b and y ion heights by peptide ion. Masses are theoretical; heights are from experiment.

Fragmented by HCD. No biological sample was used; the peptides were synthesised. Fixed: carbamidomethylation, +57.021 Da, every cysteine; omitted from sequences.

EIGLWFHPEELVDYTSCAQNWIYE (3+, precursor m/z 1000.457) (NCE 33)
148.060 224 y1
243.134 97 b2
300.155 65 b3
311.124 999 y2
424.208 21 y3
599.319 31 b5
619.796 21 b10++
676.338 20 b11++
746.387 26 b6
783.385 28 b13++
883.446 168 b7
1109.542 117 b9
1138.520 21 b19++
1238.584 102 b10
1288.581 44 b21++
1351.668 108 b11
1450.737 132 b12
1565.763 128 b13
1728.827 53 b14
1829.875 37 b15

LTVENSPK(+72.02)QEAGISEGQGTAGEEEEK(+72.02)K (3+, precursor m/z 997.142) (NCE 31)
147.113 392 y1
215.139 141 b2
314.207 34 b3
347.229 509 y2
443.250 329 b4
471.251 72 b8++
476.271 789 y3
496.233 54 y8++
535.280 67 b9++
546.756 12 y9++
557.293 126 b5
575.267 49 y10++
599.801 86 b10++
605.314 179 y4
639.296 69 y11++
644.325 141 b6
663.830 10 b12++
667.807 149 y12++
720.372 57 b13++
732.328 57 y13++
734.357 340 y5
775.844 15 y14++
828.410 42 b15++
863.399 108 y6
920.421 999 y7
941.494 237 b8
949.461 115 b18++
991.458 539 y8
1069.552 38 b9
1092.505 304 y9
1128.535 11 b22++
1149.527 777 y10
1198.595 5 b10
1269.632 32 b11
1277.586 24 y11
1326.654 173 b12
1334.607 262 y12
1439.738 35 b13
1463.650 116 y13
1526.770 25 b14
1550.682 196 y14
1663.766 15 y15
1791.824 13 y17

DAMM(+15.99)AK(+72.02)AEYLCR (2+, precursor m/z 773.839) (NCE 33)
175.119 999 y1
187.071 503 b2
318.112 903 b3
465.147 489 b4
536.184 283 b5
680.807 46 y10++
736.300 86 b6

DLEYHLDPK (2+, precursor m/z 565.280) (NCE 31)
147.113 463 y1
229.118 148 b2
244.166 999 y2
358.161 43 b3
359.193 19 y3
386.703 1 y6++
472.277 26 y4
507.766 8 y8++
521.224 15 b4
609.336 26 y5
658.283 202 b5
771.367 71 b6
772.399 72 y6
886.394 366 b7
901.441 25 y7
983.447 7 b8

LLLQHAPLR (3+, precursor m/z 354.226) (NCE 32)
175.119 302 y1
193.132 57 y3++
227.175 309 b2
228.650 7 y4++
288.203 53 y2
297.180 915 y5++
303.192 10 b5++
338.711 21 b6++
340.259 26 b3
361.209 234 y6++
385.256 676 y3
417.751 958 y7++
456.293 675 y4
474.293 582 y8++
593.352 999 y5
605.377 19 b5
721.410 242 y6
773.467 9 b7
834.494 11 y7

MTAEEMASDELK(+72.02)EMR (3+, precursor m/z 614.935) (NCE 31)
175.119 473 y1
233.095 178 b2
304.133 51 b3
306.159 355 y2
318.163 149 y4++
374.705 226 y5++
433.175 59 b4
435.202 669 y3
439.226 59 y6++
540.255 12 y8++
562.218 267 b5
635.318 999 y4
693.258 188 b6
704.802 26 b12++
748.402 512 y5
764.295 85 b7
856.379 5 y14++
877.445 355 y6
966.354 82 b9
992.472 244 y7
1079.504 233 y8
1095.397 89 b10
1150.541 49 y9
1281.581 24 y10
1410.624 5 y11

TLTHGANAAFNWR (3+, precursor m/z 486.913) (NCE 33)
175.119 177 y1
215.139 55 b2
311.658 29 y4++
348.177 48 b7++
361.198 134 y2
383.696 31 b8++
453.246 32 b4
475.236 514 y8++
475.241 514 y3
510.267 59 b5
572.276 27 y10++
581.304 105 b6
622.310 999 y4
622.800 25 y11++
693.347 347 y5
695.347 350 b7
764.384 71 y6
766.384 331 b8
837.421 78 b9
878.427 43 y7
949.464 27 y8
1006.485 124 y9

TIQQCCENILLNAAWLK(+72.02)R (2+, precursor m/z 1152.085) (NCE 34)
175.119 515 y1
215.139 152 b2
343.198 189 b3
375.235 307 y2
471.256 130 b4
488.319 325 y3
674.398 416 y4
745.436 392 y5
816.473 358 y6
930.516 617 y7
1043.600 659 y8
1156.684 999 y9
1269.768 199 y10
1383.811 232 y11
1512.853 169 y12

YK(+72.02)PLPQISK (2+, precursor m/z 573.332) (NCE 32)
147.113 46 y1
234.145 40 y2
286.674 7 y5++
336.192 19 b5++
347.229 65 y3
364.187 341 b2
391.742 42 y7++
400.221 59 b6++
461.239 19 b3
475.287 5 y4
491.800 56 y8++
572.340 664 y5
574.324 778 b4
685.424 35 y6
782.477 999 y7
799.435 10 b6
912.519 1 b7
982.593 15 y8

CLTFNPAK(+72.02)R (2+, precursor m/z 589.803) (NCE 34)
175.119 218 y1
272.166 22 y4++
329.188 19 y5++
375.235 28 y2
402.722 6 y6++
446.272 31 y3
453.246 13 y7++
543.325 649 y4
657.368 397 y5
804.436 436 y6
905.484 999 y7
1018.568 50 y8

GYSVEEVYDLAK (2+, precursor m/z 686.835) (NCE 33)
147.113 365 y1
218.150 205 y2
221.092 421 b2
308.124 358 b3
331.234 217 y3
354.700 42 y6++
407.193 39 b4
446.261 255 y4
609.324 516 y5
708.393 324 y6
837.435 537 y7
966.478 999 y8
1065.546 274 y9
1152.578 389 y10